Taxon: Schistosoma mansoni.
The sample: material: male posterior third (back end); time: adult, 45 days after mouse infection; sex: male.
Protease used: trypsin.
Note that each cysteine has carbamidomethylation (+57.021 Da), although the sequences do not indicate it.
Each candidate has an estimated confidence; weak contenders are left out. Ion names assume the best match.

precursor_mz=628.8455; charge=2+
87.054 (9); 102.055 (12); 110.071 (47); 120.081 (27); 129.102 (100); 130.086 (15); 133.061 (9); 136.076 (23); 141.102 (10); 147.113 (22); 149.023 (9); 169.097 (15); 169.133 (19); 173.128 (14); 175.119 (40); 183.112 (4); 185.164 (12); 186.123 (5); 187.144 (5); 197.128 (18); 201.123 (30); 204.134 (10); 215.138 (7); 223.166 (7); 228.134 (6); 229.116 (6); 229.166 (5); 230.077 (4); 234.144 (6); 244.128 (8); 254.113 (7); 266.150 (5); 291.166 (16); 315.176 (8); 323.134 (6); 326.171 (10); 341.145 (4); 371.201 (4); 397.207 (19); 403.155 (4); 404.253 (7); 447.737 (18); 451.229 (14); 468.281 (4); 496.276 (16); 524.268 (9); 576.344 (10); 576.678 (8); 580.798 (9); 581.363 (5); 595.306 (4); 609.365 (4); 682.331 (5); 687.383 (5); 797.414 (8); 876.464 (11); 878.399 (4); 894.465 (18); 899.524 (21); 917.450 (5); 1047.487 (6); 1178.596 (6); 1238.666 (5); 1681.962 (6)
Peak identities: 147.113 y1+, 204.134 y2+, 291.166 y3+, 404.253 y4+, 899.524 y9+, 230.077 b2+, 129.102 y1-H2O+, 130.086 y1-NH3+, 186.123 y2-H2O+, 341.145 b3-NH3+, 87.054 a1+, 102.055 imm. E
Match: NDKPVEAVISGK
Estimated confidence: 90%
Precursor error: -0.6 ppm | Backbone bonds with an ion: 6 of 11 | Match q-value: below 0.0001 | Taxon: Schistosoma mansoni | Neutral mass: 1255.676 Da | Order taken from the database: N1-D2, P4-V8